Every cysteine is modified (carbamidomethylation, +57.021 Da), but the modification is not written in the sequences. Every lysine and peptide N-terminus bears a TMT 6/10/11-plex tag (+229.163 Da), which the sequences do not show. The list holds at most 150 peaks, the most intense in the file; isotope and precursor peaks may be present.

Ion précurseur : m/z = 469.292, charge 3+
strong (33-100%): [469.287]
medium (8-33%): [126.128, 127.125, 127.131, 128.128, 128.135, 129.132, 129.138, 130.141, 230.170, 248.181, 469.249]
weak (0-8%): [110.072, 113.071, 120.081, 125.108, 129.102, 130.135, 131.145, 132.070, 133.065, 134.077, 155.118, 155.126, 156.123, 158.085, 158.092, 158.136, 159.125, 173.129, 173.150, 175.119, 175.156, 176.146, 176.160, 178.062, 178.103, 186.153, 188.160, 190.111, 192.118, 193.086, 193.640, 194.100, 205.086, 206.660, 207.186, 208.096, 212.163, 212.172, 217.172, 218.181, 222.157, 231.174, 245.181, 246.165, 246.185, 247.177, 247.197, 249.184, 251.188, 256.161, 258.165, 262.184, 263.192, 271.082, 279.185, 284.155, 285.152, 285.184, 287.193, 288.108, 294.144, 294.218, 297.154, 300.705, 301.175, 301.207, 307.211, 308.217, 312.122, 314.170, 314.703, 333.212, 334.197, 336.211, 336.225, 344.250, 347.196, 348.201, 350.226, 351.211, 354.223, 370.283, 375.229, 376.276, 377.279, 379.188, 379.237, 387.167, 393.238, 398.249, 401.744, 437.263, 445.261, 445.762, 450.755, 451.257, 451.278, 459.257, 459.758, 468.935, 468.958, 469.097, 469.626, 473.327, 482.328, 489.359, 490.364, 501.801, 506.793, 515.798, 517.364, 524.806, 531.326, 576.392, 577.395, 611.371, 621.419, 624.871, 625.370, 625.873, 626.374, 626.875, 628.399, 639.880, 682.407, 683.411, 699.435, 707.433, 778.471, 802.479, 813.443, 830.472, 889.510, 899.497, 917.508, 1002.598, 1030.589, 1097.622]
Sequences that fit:
1) RLEAMSIK (secure, 99%)
Calculated monoisotopic mass: 1404.8529 Da | Matched intensity: 43% | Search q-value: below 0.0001 | From protein: Small ribosomal subunit protein uS13 (rpsM, Q31L28)
Fragment matches:
  126.13 tag reporter
  127.13 tag reporter
  127.13 tag reporter
  128.13 tag reporter
  128.14 tag reporter
  129.13 tag reporter
  129.14 tag reporter
  130.14 tag reporter
  130.14 tag reporter
  131.15 tag reporter
  193.64 b1^2
  230.17 tag ion
  231.17 tag ion iso1
  245.18 y2^2
  314.17 internal LEA
  314.70 b3^2
  354.22 y4^2
  376.28 y1
  377.28 y1 iso1
  459.26 b6^2
  459.76 b6^2 iso1
  482.33 b2-NH3
  489.36 y2
  490.36 y2 iso1
  501.80 y7-H2O^2
  506.79 b7-H2O^2
  515.80 b7^2
  576.39 y3
  577.40 y3 iso1
  611.37 b3-NH3
  628.40 b3
  682.41 b4-NH3
  683.41 b4-NH3 iso1
  699.44 b4
  707.43 y4
  778.47 y5
  802.48 a5
  813.44 b5-NH3
  830.47 b5
  889.51 y6-H2O
  899.50 b6-H2O
  917.51 b6
  1002.60 a7
  1030.59 b7

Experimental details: Species: Synechococcus elongatus PCC 7942 = FACHB-805. Conditions of this sample: strain: PCC 7942; method: TMT labelling, nanoLC-MS/MS Q Exactive HF-X, HCD DDA; mixed conditions: uninduced, 2 h induced, 4 h induced degron system (3 replicates each). Proteolytic enzyme: trypsin.